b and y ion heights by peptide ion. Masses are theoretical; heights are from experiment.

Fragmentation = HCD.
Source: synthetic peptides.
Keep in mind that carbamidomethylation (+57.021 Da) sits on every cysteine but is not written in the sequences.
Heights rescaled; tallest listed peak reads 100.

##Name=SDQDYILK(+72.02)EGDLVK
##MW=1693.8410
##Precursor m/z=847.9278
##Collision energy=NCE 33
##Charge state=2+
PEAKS
| 973.556 | 100 | <y8>;
| 147.113 | 77 | <y1>;
| 860.472 | 64 | <y7>;
| 246.181 | 62 | <y2>;
| 203.066 | 46 | <b2>;
| 660.356 | 45 | <y6>;
| 1086.641 | 43 | <y9>;
| 359.265 | 41 | <y3>;
| 531.314 | 26 | <y5>;
| 1249.704 | 11 | <y10>
//

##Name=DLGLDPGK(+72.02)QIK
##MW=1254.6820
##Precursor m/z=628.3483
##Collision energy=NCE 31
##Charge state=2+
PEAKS
| 742.446 | 100 | <y6>;
| 286.140 | 77 | <b3>;
| 229.118 | 54 | <b2>;
| 371.727 | 29 | <y6^2>;
| 1027.578 | 28 | <y9>;
| 147.113 | 27 | <y1>;
| 857.473 | 23 | <y7>;
| 399.224 | 12 | <b4>;
| 260.197 | 11 | <y2>;
| 555.295 | 7 | <b10^2>;
| 388.255 | 6 | <y3>;
| 645.393 | 6 | <y5>;
| 429.240 | 4 | <y7^2>;
| 970.557 | 4 | <y8>;
| 1140.662 | 3 | <y10>;
| 868.441 | 2 | <b8>;
| 588.372 | 1 | <y4>;
| 1109.584 | 1 | <b10>
//

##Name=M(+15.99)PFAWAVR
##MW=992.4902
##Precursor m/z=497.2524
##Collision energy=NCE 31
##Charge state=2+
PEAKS
| 602.341 | 100 | <y5>;
| 175.119 | 85 | <y1>;
| 531.304 | 73 | <y4>;
| 749.409 | 66 | <y6>;
| 345.224 | 41 | <y3>;
| 846.462 | 36 | <y7>;
| 423.735 | 36 | <y7^2>;
| 274.187 | 34 | <y2>;
| 245.095 | 31 | <b2>;
| 392.164 | 23 | <b3>;
| 463.201 | 6 | <b4>;
| 266.156 | 3 | <y4^2>;
| 720.317 | 2 | <b6>;
| 819.386 | 1 | <b7>
//

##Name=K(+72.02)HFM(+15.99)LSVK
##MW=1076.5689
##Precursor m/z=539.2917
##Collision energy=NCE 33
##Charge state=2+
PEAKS
| 338.182 | 100 | <b2>;
| 147.113 | 47 | <y1>;
| 740.401 | 46 | <y6>;
| 439.234 | 38 | <y7^2>;
| 333.213 | 19 | <y3>;
| 485.251 | 18 | <b3>;
| 632.286 | 17 | <b4>;
| 877.460 | 16 | <y7>;
| 745.370 | 15 | <b5>;
| 832.402 | 15 | <b6>;
| 246.181 | 14 | <y2>;
| 593.333 | 9 | <y5>;
| 446.297 | 7 | <y4>;
| 931.471 | 7 | <b7>;
| 416.705 | 7 | <b6^2>;
| 316.647 | 7 | <b4^2>;
| 373.189 | 3 | <b5^2>
//

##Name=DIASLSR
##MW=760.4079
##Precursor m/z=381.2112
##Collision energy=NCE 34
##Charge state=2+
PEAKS
| 533.304 | 100 | <y5>;
| 462.267 | 45 | <y4>;
| 175.119 | 33 | <y1>;
| 229.118 | 24 | <b2>;
| 375.235 | 10 | <y3>;
| 262.151 | 9 | <y2>;
| 300.155 | 2 | <b3>;
| 587.304 | 1 | <b6>;
| 646.388 | 1 | <y6>
//

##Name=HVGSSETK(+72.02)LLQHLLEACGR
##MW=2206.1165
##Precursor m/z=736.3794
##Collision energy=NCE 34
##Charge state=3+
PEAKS
| 237.135 | 100 | <b2>;
| 175.119 | 56 | <y1>;
| 1011.511 | 43 | <b9>;
| 898.427 | 31 | <b8>;
| 1252.653 | 24 | <b11>;
| 506.259 | 18 | <b9^2>;
| 1124.595 | 17 | <b10>;
| 986.002 | 15 | <y17^2>;
| 1196.620 | 15 | <y10>
//

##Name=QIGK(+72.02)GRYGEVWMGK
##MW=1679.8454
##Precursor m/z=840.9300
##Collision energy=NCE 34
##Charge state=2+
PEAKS
| 932.495 | 100 | <b8>;
| 1061.537 | 98 | <b9>;
| 242.150 | 47 | <b2>;
| 147.113 | 7 | <y1>;
| 204.134 | 6 | <y2>;
| 1182.572 | 2 | <y10>;
| 806.387 | 2 | <y7>;
| 1382.688 | 2 | <y11>;
| 299.171 | 1 | <b3>
//